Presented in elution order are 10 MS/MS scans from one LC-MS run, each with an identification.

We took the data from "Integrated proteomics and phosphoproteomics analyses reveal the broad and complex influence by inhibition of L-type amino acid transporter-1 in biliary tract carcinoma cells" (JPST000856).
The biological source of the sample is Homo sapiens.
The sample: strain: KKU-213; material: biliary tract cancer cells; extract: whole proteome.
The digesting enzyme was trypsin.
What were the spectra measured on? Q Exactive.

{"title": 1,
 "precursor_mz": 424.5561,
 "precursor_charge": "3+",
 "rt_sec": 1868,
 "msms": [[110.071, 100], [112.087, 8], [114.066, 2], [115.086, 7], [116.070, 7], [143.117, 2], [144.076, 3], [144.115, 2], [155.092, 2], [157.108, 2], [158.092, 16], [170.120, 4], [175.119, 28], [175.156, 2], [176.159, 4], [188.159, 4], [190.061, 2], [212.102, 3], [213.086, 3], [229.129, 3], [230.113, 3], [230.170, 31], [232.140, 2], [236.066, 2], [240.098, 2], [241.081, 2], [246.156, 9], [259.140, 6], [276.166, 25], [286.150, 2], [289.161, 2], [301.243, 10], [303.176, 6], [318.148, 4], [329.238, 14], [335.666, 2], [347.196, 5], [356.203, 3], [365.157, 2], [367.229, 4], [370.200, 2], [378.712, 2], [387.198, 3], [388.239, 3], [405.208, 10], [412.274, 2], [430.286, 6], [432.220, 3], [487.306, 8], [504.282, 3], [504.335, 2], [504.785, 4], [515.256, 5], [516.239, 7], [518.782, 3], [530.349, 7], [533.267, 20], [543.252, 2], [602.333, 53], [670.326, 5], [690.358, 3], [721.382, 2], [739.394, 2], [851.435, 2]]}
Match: [TMT6plex]-VTGDHQETR - 99%
PTMs: a TMT 6/10/11-plex tag on the N-terminus
Precursor mass error: -0.3 ppm
Intensity explained: 74%
Residues whose order the peaks leave open: none
Peak identities: {"y1+": 175.119, "y2+": 276.166, "y3+": 405.208, "y4+": 533.267, "y5+": 670.326, "y5++": 335.666, "b1+": 329.238, "b2+": 430.286, "b3+": 487.306, "b4+": 602.333, "b5+": 739.394, "b5++": 370.200, "y1-H2O+": 157.108, "y1-NH3+": 158.092, "y2-NH3+": 259.140, "y3-H2O+": 387.198, "y4-H2O+": 515.256, "y4-NH3+": 516.239, "b2-H2O+": 412.274, "b5-H2O+": 721.382, "a1+": 301.243, "imm(H)": 110.071, "imm(R-NH3)": 112.087, "intact tag": 230.170}

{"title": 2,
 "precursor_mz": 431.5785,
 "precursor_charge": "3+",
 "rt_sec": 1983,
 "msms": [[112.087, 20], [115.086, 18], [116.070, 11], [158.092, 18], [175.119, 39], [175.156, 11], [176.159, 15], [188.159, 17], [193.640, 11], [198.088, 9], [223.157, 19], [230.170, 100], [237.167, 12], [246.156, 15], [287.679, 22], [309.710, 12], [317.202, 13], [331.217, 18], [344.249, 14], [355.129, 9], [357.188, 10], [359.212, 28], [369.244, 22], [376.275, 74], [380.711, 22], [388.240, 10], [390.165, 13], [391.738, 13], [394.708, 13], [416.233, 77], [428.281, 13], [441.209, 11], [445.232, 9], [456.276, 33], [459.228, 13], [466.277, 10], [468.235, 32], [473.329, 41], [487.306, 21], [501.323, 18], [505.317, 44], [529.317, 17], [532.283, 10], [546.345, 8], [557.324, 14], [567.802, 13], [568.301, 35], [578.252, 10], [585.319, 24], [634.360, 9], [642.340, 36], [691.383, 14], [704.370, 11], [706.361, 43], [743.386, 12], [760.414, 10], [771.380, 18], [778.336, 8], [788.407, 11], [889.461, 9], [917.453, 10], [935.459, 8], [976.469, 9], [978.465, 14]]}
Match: [TMT6plex]-RSEGEEK[TMT6plex] - 99%
PTMs: a TMT 6/10/11-plex tag on the N-terminus and a TMT 6/10/11-plex tag on K7
Precursor mass error: -0.1 ppm
Intensity explained: 37%
Residues whose order the peaks leave open: S2-E3
Peak identities: {"y1+": 376.275, "y2+": 505.317, "y3+": 634.360, "y4+": 691.383, "b1++": 193.640, "b5+": 788.407, "b5++": 394.708, "b6+": 917.453, "b6++": 459.228, "y2-H2O+": 487.306, "y6-H2O++": 445.232, "b2-NH3+": 456.276, "b3-NH3+": 585.319, "b4-NH3+": 642.340, "b5-NH3+": 771.380, "a5+": 760.414, "a6+": 889.461, "imm(R-NH3)": 112.087, "intact tag": 230.170}

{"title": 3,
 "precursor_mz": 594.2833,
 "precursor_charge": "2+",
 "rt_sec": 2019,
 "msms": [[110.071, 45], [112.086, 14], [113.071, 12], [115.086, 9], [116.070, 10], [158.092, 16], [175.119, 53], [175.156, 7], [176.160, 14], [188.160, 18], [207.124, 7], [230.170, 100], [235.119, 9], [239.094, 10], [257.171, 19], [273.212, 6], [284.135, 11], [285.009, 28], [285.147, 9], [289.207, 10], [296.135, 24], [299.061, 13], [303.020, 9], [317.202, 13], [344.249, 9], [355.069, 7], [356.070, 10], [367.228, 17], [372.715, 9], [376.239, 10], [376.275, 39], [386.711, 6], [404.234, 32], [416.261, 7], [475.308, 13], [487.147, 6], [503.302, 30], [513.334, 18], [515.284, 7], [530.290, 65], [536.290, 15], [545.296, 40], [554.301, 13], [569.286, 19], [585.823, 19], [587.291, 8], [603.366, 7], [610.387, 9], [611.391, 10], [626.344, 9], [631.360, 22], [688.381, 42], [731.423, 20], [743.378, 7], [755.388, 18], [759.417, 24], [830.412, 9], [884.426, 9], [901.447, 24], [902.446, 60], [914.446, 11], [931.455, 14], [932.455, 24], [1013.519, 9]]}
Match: [TMT6plex]-SSVQGASS[Phospho]R - 90%; [TMT6plex]-SSVQGAS[Phospho]SR - 10%
These differ only in where the modification sits.
PTMs: a TMT 6/10/11-plex tag on the N-terminus and phosphorylation on S8
Precursor mass error: -2.2 ppm
Intensity explained: 38%
Residues whose order the peaks leave open: S7-S8
Peak identities, taking the likeliest candidate: {"y1+": 175.119, "b1+": 317.202, "b2+": 404.234, "b3+": 503.302, "b4+": 631.360, "b5+": 688.381, "b6+": 759.417, "y1-NH3+": 158.092, "y6-H3PO4+": 587.291, "a1+": 289.207, "a2+": 376.239, "a3+": 475.308, "a4+": 603.366, "a6+": 731.423, "parent-H3PO4++": 545.296, "imm(R-NH3)": 112.086, "intact tag": 230.170}

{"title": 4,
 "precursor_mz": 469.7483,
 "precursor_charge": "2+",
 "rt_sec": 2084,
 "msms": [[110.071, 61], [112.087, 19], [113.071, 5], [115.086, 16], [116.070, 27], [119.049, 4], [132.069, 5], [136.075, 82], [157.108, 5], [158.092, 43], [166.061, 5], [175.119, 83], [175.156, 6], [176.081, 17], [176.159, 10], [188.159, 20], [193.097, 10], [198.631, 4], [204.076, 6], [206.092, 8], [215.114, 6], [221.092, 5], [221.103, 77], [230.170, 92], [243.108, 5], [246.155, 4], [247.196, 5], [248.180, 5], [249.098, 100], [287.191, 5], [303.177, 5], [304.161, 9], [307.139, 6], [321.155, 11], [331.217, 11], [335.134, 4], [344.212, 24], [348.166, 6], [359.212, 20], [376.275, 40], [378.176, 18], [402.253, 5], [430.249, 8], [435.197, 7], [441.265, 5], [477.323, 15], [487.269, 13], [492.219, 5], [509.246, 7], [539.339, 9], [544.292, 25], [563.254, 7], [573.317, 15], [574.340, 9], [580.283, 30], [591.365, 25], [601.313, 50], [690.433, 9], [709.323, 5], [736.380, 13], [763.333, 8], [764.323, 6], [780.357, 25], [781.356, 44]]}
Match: [TMT6plex]-EAGGGYR - 99%
PTMs: a TMT 6/10/11-plex tag on the N-terminus
Precursor mass error: +0.0 ppm
Intensity explained: 46%
Residues whose order the peaks leave open: none
Peak identities: {"y1+": 175.119, "y5+": 509.246, "y6+": 580.283, "b1+": 359.212, "b2+": 430.249, "b3+": 487.269, "b4+": 544.292, "b5+": 601.313, "y1-H2O+": 157.108, "y1-NH3+": 158.092, "y2-NH3+": 321.155, "y3-NH3+": 378.176, "y4-NH3+": 435.197, "y5-NH3+": 492.219, "y6-NH3+": 563.254, "a1+": 331.217, "a2+": 402.253, "a5+": 573.317, "internal-AGGG": 243.108, "internal-GGGY": 335.134, "imm(R-NH3)": 112.087, "imm(Y)": 136.075, "intact tag": 230.170}

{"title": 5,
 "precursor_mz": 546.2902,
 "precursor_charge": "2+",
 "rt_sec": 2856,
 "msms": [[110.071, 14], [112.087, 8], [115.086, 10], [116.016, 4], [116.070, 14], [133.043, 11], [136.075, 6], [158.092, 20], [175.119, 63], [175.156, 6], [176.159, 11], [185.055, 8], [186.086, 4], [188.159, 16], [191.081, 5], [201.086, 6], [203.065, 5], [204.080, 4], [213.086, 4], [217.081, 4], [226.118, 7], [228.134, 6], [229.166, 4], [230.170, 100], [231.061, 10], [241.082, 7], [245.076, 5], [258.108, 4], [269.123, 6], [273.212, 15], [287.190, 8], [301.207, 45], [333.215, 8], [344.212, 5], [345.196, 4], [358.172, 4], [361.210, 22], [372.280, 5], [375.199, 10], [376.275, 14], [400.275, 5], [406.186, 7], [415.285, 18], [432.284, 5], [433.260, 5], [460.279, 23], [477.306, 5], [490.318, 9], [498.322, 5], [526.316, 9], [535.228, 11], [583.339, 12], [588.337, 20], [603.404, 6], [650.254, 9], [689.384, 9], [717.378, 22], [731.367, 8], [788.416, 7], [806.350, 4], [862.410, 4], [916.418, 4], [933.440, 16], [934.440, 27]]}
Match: [TMT6plex]-MVQEAER - 99%
PTMs: a TMT 6/10/11-plex tag on the N-terminus
Precursor mass error: +1.3 ppm
Intensity explained: 43%
Residues whose order the peaks leave open: none
Peak identities: {"y1+": 175.119, "y3+": 375.199, "y6+": 731.367, "b1+": 361.210, "b2+": 460.279, "b3+": 588.337, "b4+": 717.378, "b5+": 788.416, "y1-NH3+": 158.092, "y3-NH3+": 358.172, "a1+": 333.215, "a2+": 432.284, "a4+": 689.384, "imm(R-NH3)": 112.087, "intact tag": 230.170}

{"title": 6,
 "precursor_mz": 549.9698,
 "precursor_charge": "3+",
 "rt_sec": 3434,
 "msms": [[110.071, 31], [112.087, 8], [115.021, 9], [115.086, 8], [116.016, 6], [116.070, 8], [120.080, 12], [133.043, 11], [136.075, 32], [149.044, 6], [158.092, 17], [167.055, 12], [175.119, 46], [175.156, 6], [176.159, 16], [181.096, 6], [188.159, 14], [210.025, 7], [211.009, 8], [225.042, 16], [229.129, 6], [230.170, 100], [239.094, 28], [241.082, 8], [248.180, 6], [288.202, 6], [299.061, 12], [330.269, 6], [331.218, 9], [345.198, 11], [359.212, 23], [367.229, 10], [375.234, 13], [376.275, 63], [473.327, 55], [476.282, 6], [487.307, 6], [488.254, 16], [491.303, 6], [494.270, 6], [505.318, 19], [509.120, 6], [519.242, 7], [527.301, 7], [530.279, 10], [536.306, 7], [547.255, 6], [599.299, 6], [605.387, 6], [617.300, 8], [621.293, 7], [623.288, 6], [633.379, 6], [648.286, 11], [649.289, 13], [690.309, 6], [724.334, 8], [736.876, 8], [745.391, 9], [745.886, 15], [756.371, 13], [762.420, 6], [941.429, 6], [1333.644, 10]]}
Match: [TMT6plex]-EEERLEQEK[TMT6plex] - 99%
PTMs: a TMT 6/10/11-plex tag on the N-terminus and a TMT 6/10/11-plex tag on K9
Precursor mass error: -0.3 ppm
Intensity explained: 32%
Residues whose order the peaks leave open: R4-L5
Peak identities: {"y1+": 376.275, "y2+": 505.318, "y3+": 633.379, "y4+": 762.420, "b1+": 359.212, "b2+": 488.254, "b3+": 617.300, "y2-H2O+": 487.307, "y4-NH3+": 745.391, "b4-NH3+": 756.371, "a1+": 331.218, "imm(R-NH3)": 112.087, "intact tag": 230.170}

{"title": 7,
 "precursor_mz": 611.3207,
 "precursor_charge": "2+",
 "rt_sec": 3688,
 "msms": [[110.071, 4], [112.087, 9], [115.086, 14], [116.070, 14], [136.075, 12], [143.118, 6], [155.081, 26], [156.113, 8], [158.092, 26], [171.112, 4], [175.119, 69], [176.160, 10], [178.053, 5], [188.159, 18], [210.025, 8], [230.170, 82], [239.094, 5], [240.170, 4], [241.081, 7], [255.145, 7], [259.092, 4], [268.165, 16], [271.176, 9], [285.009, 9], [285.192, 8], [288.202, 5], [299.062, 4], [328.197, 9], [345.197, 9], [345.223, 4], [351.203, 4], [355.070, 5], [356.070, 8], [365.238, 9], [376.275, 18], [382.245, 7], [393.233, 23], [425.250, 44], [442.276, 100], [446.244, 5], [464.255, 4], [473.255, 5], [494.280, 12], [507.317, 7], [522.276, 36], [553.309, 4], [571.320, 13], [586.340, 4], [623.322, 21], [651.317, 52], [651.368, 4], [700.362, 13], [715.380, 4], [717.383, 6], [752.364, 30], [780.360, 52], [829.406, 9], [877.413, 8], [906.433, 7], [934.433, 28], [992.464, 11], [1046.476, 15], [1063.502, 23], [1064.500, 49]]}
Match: [TMT6plex]-YEEEPGLR - 99%
PTMs: a TMT 6/10/11-plex tag on the N-terminus
Precursor mass error: +2.3 ppm
Intensity explained: 71%
Residues whose order the peaks leave open: none
Peak identities: {"y1+": 175.119, "y2+": 288.202, "y3+": 345.223, "y4+": 442.276, "y5+": 571.320, "y6+": 700.362, "y7+": 829.406, "b1+": 393.233, "b2+": 522.276, "b3+": 651.317, "b4+": 780.360, "b5+": 877.413, "b6+": 934.433, "y1-NH3+": 158.092, "y2-NH3+": 271.176, "y3-NH3+": 328.197, "y4-NH3+": 425.250, "y5-H2O+": 553.309, "a1+": 365.238, "a2+": 494.280, "a3+": 623.322, "a4+": 752.364, "a6+": 906.433, "internal-GL-CO": 143.118, "internal-PG": 155.081, "internal-GL": 171.112, "internal-EE-H2O": 241.081, "internal-EE": 259.092, "internal-PGL": 268.165, "imm(R-NH3)": 112.087, "imm(Y)": 136.075, "intact tag": 230.170}

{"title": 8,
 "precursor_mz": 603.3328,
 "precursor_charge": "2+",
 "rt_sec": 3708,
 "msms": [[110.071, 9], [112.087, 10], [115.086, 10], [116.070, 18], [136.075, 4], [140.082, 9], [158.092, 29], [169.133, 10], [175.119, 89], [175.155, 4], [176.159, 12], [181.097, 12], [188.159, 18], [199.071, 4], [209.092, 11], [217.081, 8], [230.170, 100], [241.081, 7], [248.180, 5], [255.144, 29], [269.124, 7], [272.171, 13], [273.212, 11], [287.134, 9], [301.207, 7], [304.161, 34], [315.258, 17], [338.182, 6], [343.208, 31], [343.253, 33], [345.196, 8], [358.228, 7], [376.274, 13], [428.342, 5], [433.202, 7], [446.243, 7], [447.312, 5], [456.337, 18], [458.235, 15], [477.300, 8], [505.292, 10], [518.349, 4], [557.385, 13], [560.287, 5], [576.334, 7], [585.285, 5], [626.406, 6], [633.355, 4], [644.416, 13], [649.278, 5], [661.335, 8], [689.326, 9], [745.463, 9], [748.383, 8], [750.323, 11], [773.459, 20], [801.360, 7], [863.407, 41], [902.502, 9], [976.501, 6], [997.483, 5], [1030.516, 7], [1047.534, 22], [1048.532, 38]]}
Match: [TMT6plex]-LITSEEER - 99%
PTMs: a TMT 6/10/11-plex tag on the N-terminus
Precursor mass error: +0.7 ppm
Intensity explained: 51%
Residues whose order the peaks leave open: none
Peak identities: {"y1+": 175.119, "y2+": 304.161, "y3+": 433.202, "y5+": 649.278, "y6+": 750.323, "y7+": 863.407, "b1+": 343.253, "b2+": 456.337, "b3+": 557.385, "b4+": 644.416, "b5+": 773.459, "b6+": 902.502, "y1-NH3+": 158.092, "y2-NH3+": 287.134, "b4-H2O+": 626.406, "a1+": 315.258, "a2+": 428.342, "a5+": 745.463, "imm(R-NH3)": 112.087, "intact tag": 230.170}

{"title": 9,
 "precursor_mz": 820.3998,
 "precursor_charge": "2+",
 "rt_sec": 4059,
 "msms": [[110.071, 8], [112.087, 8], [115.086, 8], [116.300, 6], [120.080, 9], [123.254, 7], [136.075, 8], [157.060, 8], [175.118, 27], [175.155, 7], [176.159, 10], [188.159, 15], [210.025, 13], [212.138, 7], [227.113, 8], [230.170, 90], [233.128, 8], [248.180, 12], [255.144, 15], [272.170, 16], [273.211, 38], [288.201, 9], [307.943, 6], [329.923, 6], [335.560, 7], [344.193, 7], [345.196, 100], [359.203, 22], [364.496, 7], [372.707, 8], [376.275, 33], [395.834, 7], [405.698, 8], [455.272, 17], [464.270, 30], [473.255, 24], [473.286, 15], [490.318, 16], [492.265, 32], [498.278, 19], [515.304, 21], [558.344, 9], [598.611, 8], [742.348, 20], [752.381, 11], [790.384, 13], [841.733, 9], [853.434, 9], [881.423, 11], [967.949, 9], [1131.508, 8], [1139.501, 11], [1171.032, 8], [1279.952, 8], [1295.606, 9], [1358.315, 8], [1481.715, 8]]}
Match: [TMT6plex]-DFPYEEDSRPR - 99%
PTMs: a TMT 6/10/11-plex tag on the N-terminus
Precursor mass error: +0.6 ppm
Intensity explained: 50%
Residues whose order the peaks leave open: P3-Y4, E6-D7, S8-R9
Peak identities: {"y1+": 175.118, "y2+": 272.170, "y4+": 515.304, "y10+": 1295.606, "b1+": 345.196, "b2+": 492.265, "b4+": 752.381, "b5+": 881.423, "y2-NH3+": 255.144, "y4-NH3+": 498.278, "y6-NH3+": 742.348, "y9-NH3+": 1131.508, "a2+": 464.270, "a5+": 853.434, "imm(R-NH3)": 112.087, "imm(F)": 120.080, "imm(Y)": 136.075, "intact tag": 230.170}

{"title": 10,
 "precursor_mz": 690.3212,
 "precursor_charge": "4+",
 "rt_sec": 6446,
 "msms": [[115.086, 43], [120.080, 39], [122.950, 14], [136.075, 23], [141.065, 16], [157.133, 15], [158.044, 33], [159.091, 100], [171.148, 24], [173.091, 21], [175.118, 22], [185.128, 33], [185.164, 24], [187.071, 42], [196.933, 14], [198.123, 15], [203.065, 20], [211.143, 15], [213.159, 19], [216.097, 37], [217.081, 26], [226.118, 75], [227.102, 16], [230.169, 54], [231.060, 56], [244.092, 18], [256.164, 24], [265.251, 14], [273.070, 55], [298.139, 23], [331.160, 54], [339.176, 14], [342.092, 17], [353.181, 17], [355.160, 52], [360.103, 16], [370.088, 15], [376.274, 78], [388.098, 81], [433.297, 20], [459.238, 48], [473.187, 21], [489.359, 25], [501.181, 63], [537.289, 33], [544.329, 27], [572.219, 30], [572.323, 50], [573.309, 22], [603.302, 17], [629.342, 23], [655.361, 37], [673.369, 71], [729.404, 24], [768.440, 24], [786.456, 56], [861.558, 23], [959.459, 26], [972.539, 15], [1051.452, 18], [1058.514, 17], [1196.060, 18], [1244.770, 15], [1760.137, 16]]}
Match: [TMT6plex]-DNLTLWTADNAGEEGGEAPQEPQS - 90%
PTMs: a TMT 6/10/11-plex tag on the N-terminus
Precursor mass error: -0.4 ppm
Intensity explained: 34%
Residues whose order the peaks leave open: D1-N2, T7-E21, P22-S24
Peak identities: {"y3+": 331.160, "b2+": 459.238, "b3+": 572.323, "b4+": 673.369, "b5+": 786.456, "b6+": 972.539, "y2-H2O+": 216.097, "y2-NH3+": 217.081, "b4-H2O+": 655.361, "b5-H2O+": 768.440, "a3+": 544.329, "internal-EGG": 244.092, "internal-EAP": 298.139, "internal-PQE": 355.160, "imm(W)": 159.091, "intact tag": 230.169}